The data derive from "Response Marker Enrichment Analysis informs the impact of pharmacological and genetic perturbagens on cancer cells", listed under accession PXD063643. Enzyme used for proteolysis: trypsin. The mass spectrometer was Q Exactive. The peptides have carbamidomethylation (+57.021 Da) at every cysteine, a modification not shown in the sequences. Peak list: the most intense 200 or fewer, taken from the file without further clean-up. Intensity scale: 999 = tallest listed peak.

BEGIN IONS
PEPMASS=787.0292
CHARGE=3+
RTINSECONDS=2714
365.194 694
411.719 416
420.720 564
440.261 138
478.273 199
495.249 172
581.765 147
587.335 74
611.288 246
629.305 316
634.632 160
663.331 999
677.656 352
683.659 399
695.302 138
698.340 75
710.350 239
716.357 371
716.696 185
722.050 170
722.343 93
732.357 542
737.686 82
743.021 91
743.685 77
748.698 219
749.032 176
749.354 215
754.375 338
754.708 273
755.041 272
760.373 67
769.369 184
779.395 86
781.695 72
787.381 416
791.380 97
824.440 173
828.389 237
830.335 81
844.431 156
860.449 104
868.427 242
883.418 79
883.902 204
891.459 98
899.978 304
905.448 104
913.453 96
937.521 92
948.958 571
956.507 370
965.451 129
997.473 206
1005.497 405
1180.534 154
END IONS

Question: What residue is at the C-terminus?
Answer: K = lysine.

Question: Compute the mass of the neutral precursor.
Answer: 2358.066 Da = 3 × (m/z − 1.00728).

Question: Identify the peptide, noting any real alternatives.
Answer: NHLLQFALES(+79.97)PAKS(+79.97)PASSSSK (98%)

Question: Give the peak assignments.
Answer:
b3 365.194
b4 478.273
y5 495.249
y7 663.331
y8-H3PO4 732.357
precursor-H3PO4³⁺ 754.375
precursor-H3PO4³⁺ iso1 754.708
precursor-H3PO4³⁺ iso2 755.041
b7 824.440
y16-H3PO4²⁺ 828.389
y8 830.335
y9-H3PO4 860.449
b8 937.521
y18-H3PO4²⁺ 948.958
y19-H3PO4²⁺ 1005.497